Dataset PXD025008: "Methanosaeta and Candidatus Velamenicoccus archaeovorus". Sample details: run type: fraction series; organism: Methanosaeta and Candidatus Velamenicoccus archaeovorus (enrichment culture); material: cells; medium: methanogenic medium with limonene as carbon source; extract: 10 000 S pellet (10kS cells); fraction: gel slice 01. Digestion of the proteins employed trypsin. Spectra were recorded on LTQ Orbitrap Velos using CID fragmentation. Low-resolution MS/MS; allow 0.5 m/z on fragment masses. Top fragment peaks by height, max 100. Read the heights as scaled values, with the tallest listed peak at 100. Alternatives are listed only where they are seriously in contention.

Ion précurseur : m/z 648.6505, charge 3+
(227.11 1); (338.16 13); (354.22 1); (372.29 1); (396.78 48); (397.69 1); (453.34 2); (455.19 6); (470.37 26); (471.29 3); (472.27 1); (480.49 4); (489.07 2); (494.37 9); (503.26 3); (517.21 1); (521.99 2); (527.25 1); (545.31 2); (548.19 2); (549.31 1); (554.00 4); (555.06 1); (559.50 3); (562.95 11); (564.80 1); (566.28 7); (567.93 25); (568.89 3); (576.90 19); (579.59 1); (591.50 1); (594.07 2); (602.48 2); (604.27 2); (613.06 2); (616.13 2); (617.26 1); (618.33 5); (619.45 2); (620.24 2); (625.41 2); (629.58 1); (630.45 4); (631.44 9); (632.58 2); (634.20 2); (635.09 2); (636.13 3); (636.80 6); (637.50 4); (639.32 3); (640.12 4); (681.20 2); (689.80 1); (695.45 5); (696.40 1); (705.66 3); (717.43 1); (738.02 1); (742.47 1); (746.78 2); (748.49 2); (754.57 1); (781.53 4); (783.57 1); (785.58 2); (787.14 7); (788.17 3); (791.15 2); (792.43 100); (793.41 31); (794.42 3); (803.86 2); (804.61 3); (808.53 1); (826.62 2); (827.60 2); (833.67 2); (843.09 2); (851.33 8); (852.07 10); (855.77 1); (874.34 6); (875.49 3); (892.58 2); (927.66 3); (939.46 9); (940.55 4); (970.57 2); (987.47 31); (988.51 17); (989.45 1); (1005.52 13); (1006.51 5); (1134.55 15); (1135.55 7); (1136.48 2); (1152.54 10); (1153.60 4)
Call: ELEYKDNIFPEIDYR (high)
Elemental formula: C89H130N20O29 | Theoretical neutral mass: 1942.9313 Da | Backbone bonds with an ion: 6 of 14 | Observed mass: 1942.930 Da
Peak annotations: 338.16 -> y2; 396.78 -> y6++; 470.37 -> y7++; 494.37 -> b8-H2O++; 503.26 -> b8++; 566.28 -> y4; 567.93 -> b9-H2O++ or y13+++; 576.90 -> b9++; 695.45 -> y5; 696.40 -> y5 iso1; 792.43 -> y6; 793.41 -> y6 iso1; 803.86 -> b13++; 851.33 -> y13++; 939.46 -> y7; 940.55 -> y7 iso1; 987.47 -> b8-H2O; 988.51 -> b8-H2O iso1; 1005.52 -> b8; 1006.51 -> b8 iso1; 1134.55 -> b9-H2O; 1152.54 -> b9; 1153.60 -> b9 iso1